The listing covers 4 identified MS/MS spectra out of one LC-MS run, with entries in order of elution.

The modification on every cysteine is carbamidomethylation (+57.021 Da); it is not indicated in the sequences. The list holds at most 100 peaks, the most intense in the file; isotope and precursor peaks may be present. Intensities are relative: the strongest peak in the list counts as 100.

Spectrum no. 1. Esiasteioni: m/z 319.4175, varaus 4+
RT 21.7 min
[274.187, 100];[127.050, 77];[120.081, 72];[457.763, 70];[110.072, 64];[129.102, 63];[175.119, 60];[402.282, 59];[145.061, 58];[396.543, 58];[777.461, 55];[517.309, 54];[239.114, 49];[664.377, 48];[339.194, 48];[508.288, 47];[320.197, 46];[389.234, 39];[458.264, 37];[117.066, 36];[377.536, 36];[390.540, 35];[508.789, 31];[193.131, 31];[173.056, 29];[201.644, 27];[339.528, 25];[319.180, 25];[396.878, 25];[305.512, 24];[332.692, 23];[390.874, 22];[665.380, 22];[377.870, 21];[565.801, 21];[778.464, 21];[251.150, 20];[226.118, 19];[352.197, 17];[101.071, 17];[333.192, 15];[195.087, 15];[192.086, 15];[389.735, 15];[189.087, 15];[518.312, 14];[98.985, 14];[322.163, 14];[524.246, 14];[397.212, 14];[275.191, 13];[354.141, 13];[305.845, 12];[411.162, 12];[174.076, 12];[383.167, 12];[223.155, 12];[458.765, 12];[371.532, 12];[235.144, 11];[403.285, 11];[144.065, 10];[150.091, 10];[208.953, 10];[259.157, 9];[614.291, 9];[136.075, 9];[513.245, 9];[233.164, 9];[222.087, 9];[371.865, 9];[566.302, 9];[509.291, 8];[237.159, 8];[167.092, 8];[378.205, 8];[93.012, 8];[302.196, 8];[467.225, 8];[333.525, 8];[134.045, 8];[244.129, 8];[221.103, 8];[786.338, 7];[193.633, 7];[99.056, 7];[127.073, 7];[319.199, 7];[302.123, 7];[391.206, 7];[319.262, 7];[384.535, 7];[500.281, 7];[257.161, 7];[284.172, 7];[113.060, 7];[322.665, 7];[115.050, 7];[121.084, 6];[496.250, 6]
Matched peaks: 175.119 -> y1, 274.187 -> y2, 402.282 -> y3, 201.644 -> y3^2+, 517.309 -> y4, 259.157 -> y4^2+, 664.377 -> y5, 332.692 -> y5^2+, 777.461 -> y6, 389.234 -> y6^2+, 457.763 -> y7^2+, 305.512 -> y7^3+, 508.288 -> y8^2+, 339.194 -> y8^3+, 565.801 -> y9^2+, 377.536 -> y9^3+, 396.543 -> y10^3+, 145.061 -> b2, 257.161 -> y2-NH3, 193.131 -> y3-NH3^2+, 500.281 -> y4-NH3, 127.050 -> b2-H2O, 117.066 -> a2, 173.056 -> internal-GD, 221.103 -> internal-TH-H2O, 223.155 -> internal-HL-CO, 239.114 -> internal-TH, 244.129 -> internal-DK, 251.150 -> internal-HL, 352.197 -> internal-THL, 354.141 -> internal-DTH, 411.162 -> internal-GDTH, 467.225 -> internal-DTHL, 513.245 -> internal-HLFD, 110.072 -> imm. H, 120.081 -> imm. F, 121.084 -> imm. F iso1, 193.633 -> y3-NH3^2+ iso1, 275.191 -> y2 iso1, 305.845 -> y7^3+ iso1, 333.192 -> y5^2+ iso1, 339.528 -> y8^3+ iso1, 377.870 -> y9^3+ iso1, 378.205 -> y9^3+ iso2, 389.735 -> y6^2+ iso1, 396.878 -> y10^3+ iso1, 397.212 -> y10^3+ iso2, 403.285 -> y3 iso1, 458.264 -> y7^2+ iso1, 458.765 -> y7^2+ iso2, 508.789 -> y8^2+ iso1, 509.291 -> y8^2+ iso2, 518.312 -> y4 iso1, 566.302 -> y9^2+ iso1, 665.380 -> y5 iso1, 778.464 -> y6 iso1
First choice: SGDTHLFDKVR 0.99
Error: -0.5 ppm
Matched intensity: 74%
Bond coverage: 10 of 10
Measured neutral mass: 1273.641 Da

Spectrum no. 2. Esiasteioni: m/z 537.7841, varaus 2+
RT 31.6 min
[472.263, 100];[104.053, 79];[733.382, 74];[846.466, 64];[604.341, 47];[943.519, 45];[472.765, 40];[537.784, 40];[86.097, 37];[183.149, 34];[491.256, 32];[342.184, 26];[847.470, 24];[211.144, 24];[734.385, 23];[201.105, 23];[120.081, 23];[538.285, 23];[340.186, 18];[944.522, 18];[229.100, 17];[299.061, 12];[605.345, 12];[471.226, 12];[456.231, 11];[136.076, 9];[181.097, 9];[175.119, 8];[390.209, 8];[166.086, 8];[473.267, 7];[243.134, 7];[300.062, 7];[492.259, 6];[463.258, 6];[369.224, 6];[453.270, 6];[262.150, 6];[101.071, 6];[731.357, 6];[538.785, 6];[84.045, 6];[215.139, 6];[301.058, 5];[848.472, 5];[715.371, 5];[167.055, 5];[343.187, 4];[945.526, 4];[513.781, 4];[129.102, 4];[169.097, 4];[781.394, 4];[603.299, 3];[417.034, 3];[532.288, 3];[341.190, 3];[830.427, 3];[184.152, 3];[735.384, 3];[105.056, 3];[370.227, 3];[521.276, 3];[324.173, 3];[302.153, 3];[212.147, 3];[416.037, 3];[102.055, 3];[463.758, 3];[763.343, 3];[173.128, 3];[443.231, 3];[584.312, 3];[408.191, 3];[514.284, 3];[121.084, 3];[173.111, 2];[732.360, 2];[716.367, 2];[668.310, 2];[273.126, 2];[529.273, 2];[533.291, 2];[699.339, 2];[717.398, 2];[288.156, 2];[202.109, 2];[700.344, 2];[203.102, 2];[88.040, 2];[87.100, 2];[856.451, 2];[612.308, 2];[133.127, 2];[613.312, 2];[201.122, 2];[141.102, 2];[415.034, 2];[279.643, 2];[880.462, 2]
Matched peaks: 175.119 -> y1, 262.150 -> y2, 390.209 -> y3, 491.256 -> y4, 604.341 -> y5, 733.382 -> y6, 846.466 -> y7, 943.519 -> y8, 472.263 -> y8^2+, 229.100 -> b2, 342.184 -> b3, 471.226 -> b4, 584.312 -> b5, 715.371 -> y6-H2O, 463.258 -> y8-H2O^2+, 324.173 -> b3-H2O, 201.105 -> a2, 443.231 -> a4, 529.273 -> prec-NH3^2+, 537.784 -> prec^2+, 183.149 -> internal-PL-CO, 211.144 -> internal-PL, 215.139 -> internal-LT, 243.134 -> internal-LE, 340.186 -> internal-PLE, 453.270 -> internal-PLEL, 84.045 -> imm. E-H2O, 86.097 -> imm. L/I, 101.071 -> imm. Q, 102.055 -> imm. E, 104.053 -> imm. M, 87.100 -> imm. L/I iso1, 105.056 -> imm. M iso1, 184.152 -> internal-PL-CO iso1, 202.109 -> a2 iso1, 212.147 -> internal-PL iso1, 341.190 -> internal-PLE iso1, 343.187 -> b3 iso1, 463.758 -> y8-H2O^2+ iso1, 472.765 -> y8^2+ iso1, 473.267 -> y8^2+ iso2, 492.259 -> y4 iso1, 538.285 -> prec^2+ iso1, 538.785 -> prec^2+ iso2, 605.345 -> y5 iso1, 734.385 -> y6 iso1, 735.384 -> y6 iso2, 847.470 -> y7 iso1, 848.472 -> y7 iso2, 944.522 -> y8 iso1, 945.526 -> y8 iso2
First choice: MPLELTQSR 0.99
Error: -0.3 ppm
Matched intensity: 83%
Bond coverage: 8 of 8
Measured neutral mass: 1073.554 Da

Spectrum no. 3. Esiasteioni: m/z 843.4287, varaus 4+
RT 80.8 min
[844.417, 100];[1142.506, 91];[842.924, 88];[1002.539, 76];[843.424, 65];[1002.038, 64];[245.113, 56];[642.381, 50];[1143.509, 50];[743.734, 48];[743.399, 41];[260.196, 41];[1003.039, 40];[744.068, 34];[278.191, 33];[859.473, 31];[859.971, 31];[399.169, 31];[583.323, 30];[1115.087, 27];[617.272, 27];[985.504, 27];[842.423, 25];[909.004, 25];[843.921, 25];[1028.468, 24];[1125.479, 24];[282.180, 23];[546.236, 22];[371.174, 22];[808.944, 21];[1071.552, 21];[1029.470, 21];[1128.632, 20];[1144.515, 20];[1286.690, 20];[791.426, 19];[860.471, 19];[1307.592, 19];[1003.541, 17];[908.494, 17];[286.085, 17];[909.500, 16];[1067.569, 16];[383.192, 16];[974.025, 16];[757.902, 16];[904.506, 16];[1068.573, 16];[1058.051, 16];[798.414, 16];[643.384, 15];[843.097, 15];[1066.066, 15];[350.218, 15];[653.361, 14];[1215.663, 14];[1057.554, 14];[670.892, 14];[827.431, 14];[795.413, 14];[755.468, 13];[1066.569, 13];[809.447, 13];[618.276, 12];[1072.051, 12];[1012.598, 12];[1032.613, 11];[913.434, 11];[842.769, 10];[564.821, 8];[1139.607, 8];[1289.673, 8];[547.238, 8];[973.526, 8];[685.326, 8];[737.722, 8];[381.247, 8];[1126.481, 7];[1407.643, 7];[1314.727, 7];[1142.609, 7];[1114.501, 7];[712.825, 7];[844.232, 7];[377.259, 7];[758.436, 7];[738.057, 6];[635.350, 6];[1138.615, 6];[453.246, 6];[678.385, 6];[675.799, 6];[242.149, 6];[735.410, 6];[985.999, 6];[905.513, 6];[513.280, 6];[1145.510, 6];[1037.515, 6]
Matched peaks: 260.196 -> y2, 642.381 -> y6, 755.468 -> y7, 1012.598 -> y9, 670.892 -> y12^2+, 735.410 -> y13^2+, 808.944 -> y14^2+, 859.473 -> y15^2+, 909.004 -> y16^2+, 973.526 -> y17^2+, 1002.038 -> y18^2+, 1066.066 -> y19^2+, 743.399 -> y20^3+, 350.218 -> b3, 513.280 -> b4, 685.326 -> b6, 798.414 -> b7, 913.434 -> b8, 1028.468 -> b9, 1142.506 -> b10, 712.825 -> b13^2+, 1057.554 -> y19-NH3^2+, 1125.479 -> b10-NH3, 675.799 -> b12-NH3^2+, 242.149 -> internal-LQ, 381.247 -> internal-IPVA, 383.192 -> internal-PVAD, 643.384 -> y6 iso1, 743.734 -> y20^3+ iso1, 744.068 -> y20^3+ iso2, 809.447 -> y14^2+ iso1, 859.971 -> y15^2+ iso1, 860.471 -> y15^2+ iso2, 909.500 -> y16^2+ iso1, 974.025 -> y17^2+ iso1, 1002.539 -> y18^2+ iso1, 1003.039 -> y18^2+ iso2, 1003.541 -> y18^2+ iso3, 1029.470 -> b9 iso1, 1058.051 -> y19-NH3^2+ iso1, 1066.569 -> y19^2+ iso1, 1126.481 -> b10-NH3 iso1, 1143.509 -> b10 iso1, 1144.515 -> b10 iso2, 1145.510 -> b10 iso3
First choice: VLHYGDLDDNPQGEVTFESLQEKIPVADIK with an M+1 precursor 0.90
Matched intensity: 50%
Bond coverage: 19 of 29
Measured neutral mass: 3369.686 Da (M+1 peak)

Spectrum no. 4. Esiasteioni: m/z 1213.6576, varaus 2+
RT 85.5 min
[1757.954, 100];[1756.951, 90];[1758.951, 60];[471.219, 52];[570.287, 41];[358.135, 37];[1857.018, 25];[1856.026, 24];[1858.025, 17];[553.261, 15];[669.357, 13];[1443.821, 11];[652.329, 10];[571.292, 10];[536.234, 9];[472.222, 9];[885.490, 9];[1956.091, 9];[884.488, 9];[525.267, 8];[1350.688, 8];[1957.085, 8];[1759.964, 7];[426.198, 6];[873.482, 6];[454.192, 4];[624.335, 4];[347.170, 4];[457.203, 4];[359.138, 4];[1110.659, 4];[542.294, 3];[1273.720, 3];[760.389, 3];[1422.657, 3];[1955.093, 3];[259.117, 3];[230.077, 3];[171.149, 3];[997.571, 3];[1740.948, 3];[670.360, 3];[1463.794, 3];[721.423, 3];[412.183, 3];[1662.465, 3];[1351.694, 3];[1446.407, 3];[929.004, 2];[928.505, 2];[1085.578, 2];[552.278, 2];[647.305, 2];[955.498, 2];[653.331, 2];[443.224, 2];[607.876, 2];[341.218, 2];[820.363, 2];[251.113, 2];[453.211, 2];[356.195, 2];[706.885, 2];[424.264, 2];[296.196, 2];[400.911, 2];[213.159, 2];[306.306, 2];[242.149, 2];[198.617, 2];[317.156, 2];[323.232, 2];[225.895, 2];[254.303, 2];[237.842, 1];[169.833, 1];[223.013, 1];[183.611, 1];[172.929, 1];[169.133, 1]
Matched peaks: 721.423 -> y6, 884.488 -> y7, 997.571 -> y8, 1110.659 -> y9, 1273.720 -> y10, 1443.821 -> y12, 1756.951 -> y15, 1856.026 -> y16, 928.505 -> y16^2+, 1955.093 -> y17, 230.077 -> b2, 358.135 -> b3, 471.219 -> b4, 570.287 -> b5, 669.357 -> b6, 453.211 -> b4-H2O, 454.192 -> b4-NH3, 552.278 -> b5-H2O, 553.261 -> b5-NH3, 652.329 -> b6-NH3, 443.224 -> a4, 542.294 -> a5, 213.159 -> internal-LV, 242.149 -> internal-QL, 296.196 -> internal-VVP, 341.218 -> internal-QLV, 356.195 -> internal-NQL, 647.305 -> internal-PSEGLY, 359.138 -> b3 iso1, 472.222 -> b4 iso1, 571.292 -> b5 iso1, 653.331 -> b6-NH3 iso1, 670.360 -> b6 iso1, 885.490 -> y7 iso1, 929.004 -> y16^2+ iso1, 1757.954 -> y15 iso1, 1758.951 -> y15 iso2, 1759.964 -> y15 iso3, 1857.018 -> y16 iso1, 1858.025 -> y16 iso2, 1956.091 -> y17 iso1, 1957.085 -> y17 iso2
First choice: DNQLVVPSEGLYLIYSQVLFK with an M+1 precursor 0.90
Matched intensity: 84%
Bond coverage: 11 of 20
Measured neutral mass: 2425.301 Da (M+1 peak)

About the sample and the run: The biological material was derived from Homo sapiens. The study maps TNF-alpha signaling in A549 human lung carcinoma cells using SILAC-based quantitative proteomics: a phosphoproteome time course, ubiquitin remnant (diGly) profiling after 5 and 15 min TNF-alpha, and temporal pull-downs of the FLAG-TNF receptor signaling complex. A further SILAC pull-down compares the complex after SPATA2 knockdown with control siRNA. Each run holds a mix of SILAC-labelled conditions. Recorded for this sample: strain: A549; material: cells; treatment: TNF-alpha; extract: FLAG-TNF receptor complex pull-down, in-gel digestion; method: SILAC labelling; fraction: 4. Digested with trypsin. Acquired with HCD fragmentation.